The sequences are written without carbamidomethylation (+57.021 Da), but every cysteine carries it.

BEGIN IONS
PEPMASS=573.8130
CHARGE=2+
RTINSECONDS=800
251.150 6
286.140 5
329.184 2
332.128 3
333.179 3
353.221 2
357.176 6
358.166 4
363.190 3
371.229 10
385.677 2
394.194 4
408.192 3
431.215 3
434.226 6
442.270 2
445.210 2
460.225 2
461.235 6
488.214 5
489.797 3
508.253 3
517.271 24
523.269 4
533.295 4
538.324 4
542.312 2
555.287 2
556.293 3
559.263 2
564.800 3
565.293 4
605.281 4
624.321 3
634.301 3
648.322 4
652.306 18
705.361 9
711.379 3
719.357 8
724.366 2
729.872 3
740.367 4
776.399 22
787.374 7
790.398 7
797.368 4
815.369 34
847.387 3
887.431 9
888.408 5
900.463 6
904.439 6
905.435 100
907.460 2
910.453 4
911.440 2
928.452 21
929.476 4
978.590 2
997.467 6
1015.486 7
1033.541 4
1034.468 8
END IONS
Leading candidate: LKEAMLNEAK
ID confidence: very high
Alternatives: none
Formula: C49H87N13O16S
Calculated mass: 1145.6114 Da
Error: +0.0 ppm
Explained intensity: 47%
Bonds covered: 6 of 9
From protein: Alkyl hydroperoxide reductase AhpD (ahpD, Q1DC08)
Residues: 52-61
Neutral mass: 1145.611 Da
Fragment matches:
ion	m/z
y8	905.44
y9^2	517.27
y7	776.40
b3	371.23
y8-H2O	887.43
y6	705.36
y4	461.24
int. LNE	357.18
y8-NH3	888.41
int. MLNE	488.21
y9	1033.54
b8	929.48
int. EAM	332.13
y3-H2O	329.18
int. KEAM	460.23
b3-H2O	353.22
b4	442.27
int. EAML	445.21
Likely interfering peptide: LEDAADVATDK [z=2] - y3 363.19, y4 434.23, y5 533.30, y6 648.32, y7 719.36, y8 790.40, y10 1034.47

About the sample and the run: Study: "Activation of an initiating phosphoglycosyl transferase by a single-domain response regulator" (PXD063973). This one is from Myxococcus xanthus DK 1622. The study asks how the phosphorylated single-domain response regulator EpsW activates exopolysaccharide biosynthesis in Myxococcus xanthus. It compares whole-cell proteomes of an epsW deletion mutant and wild type, and uses MiniTurbo proximity labelling (mTurbo-EpsW versus an sfGFP-mTurbo control) in wild type, difE and difD difG mutant backgrounds to find EpsW interaction partners. Sample conditions: strain: DK1622 background; material: cells. Digestion: trypsin. Note that the data were acquired on Orbitrap Exploris 480 with HCD fragmentation.